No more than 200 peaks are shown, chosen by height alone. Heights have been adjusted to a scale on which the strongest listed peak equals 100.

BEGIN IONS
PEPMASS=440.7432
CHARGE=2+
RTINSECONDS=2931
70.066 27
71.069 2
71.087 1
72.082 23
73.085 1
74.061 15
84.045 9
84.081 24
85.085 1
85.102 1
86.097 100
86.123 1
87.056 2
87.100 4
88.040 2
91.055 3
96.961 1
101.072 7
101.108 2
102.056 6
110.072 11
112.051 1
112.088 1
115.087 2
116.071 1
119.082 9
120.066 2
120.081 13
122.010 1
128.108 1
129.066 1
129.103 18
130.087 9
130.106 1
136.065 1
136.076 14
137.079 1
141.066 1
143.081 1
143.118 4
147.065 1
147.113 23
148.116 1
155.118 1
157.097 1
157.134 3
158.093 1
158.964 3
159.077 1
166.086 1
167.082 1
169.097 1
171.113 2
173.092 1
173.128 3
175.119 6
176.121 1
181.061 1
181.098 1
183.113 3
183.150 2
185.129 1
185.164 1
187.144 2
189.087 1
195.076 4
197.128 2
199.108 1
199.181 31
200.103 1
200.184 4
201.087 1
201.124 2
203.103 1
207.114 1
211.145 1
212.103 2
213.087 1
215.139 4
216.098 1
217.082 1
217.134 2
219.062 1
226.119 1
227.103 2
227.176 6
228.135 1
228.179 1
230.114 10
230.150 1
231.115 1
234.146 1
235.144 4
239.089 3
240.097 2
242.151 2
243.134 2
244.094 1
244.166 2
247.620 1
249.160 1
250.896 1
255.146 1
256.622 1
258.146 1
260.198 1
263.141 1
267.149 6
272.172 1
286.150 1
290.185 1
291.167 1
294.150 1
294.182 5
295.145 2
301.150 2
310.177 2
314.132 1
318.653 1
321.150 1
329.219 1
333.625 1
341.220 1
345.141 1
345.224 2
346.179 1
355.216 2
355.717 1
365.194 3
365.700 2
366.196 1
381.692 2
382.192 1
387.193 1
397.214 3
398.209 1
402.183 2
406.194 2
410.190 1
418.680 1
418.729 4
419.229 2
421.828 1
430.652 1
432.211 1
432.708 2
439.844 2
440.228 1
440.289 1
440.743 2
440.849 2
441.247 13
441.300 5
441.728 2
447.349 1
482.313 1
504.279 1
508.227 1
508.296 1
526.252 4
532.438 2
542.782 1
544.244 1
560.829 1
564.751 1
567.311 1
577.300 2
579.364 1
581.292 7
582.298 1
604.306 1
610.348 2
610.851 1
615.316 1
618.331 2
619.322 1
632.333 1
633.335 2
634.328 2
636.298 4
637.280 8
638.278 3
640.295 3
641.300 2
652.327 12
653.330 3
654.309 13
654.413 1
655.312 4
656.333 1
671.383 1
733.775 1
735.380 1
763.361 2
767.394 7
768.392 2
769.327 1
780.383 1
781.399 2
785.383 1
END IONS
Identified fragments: imm(E-H2O) (84.045); imm(K-NH3) (84.081); imm(K-NH3) M+1 (85.085); imm(L/I) (86.097); imm(L/I) M+1 (87.100); imm(Q) (101.072); imm(K) (101.108); imm(E) (102.056); y_1-H2O+ (129.103); y_1-NH3+ (130.087); y_1-H2O+ M+1 (130.106); imm(Y) (136.076); imm(Y) M+1 (137.079); y_1+ (147.113); y_1+ M+1 (148.116); ES-CO internal (189.087); a_2+ (199.181); a_2+ M+1 (200.184); ES internal (217.082); b_2+ (227.176); b_2+ M+1 (228.179); LQ internal (242.151); y_2+ (310.177); y_5-H2O++ (318.653); QES internal (345.141); prec++ (440.743); y_4+ (526.252); y_5-H2O+ (636.298); y_5-NH3+ (637.280); y_5-NH3+ M+1 (638.278); y_5+ (654.309); y_5+ M+1 (655.312); y_6+ (767.394); y_6+ M+1 (768.392)
Candidate: LLQESYK - 99%
PTMs: none; Calculated mass: 879.4702 Da; Error: +1.9 ppm; Cleavages seen: 5 of 6; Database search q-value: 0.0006

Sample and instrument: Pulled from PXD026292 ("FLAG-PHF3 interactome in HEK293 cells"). The sample is from Homo sapiens. Cleaved with trypsin. How were the spectra acquired? On Q Exactive, using HCD.